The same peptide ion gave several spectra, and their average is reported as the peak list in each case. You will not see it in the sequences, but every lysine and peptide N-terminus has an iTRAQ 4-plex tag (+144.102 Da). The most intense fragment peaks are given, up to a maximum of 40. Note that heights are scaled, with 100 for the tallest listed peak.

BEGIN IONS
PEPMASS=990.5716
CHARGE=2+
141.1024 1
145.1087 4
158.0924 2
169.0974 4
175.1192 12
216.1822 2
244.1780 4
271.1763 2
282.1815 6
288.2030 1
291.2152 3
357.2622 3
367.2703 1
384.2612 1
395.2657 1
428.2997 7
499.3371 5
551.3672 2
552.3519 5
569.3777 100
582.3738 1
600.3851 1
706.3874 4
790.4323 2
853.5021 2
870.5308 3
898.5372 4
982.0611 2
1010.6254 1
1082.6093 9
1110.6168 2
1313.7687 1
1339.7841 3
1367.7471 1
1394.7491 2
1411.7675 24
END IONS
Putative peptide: VIAATNRPDTLDPALLR (prob. 99%)
Modified residues: only the fixed ones
Bond coverage: 11 of 16
Residues whose order the peaks leave open: N6-R7, P8-D9, T10-D12, P13-A14
Peak identities: [(569.38, "y5"), (1411.77, "b12"), (175.12, "y1"), (1082.61, "b9"), (428.30, "b3"), (282.18, "internal-PAL"), (552.35, "y5-NH3"), (499.34, "b4"), (244.18, "b1"), (898.54, "y8"), (145.11, "cleaved tag"), (169.10, "internal-PA"), (706.39, "b12(2+)"), (357.26, "b2"), (870.53, "b7"), (271.18, "y2-NH3"), (790.43, "b14(2+)"), (1110.62, "y10"), (853.50, "b7-NH3"), (216.18, "a1"), (158.09, "y1-NH3"), (982.06, "p-NH3(2+)"), (1394.75, "b12-NH3"), (384.26, "y3-NH3"), (288.20, "y2"), (582.37, "b5-H2O"), (395.27, "internal-PALL"), (600.39, "b5"), (141.10, "internal-PA-CO")]

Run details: Organism: Plasmodium falciparum. Fragmented by HCD.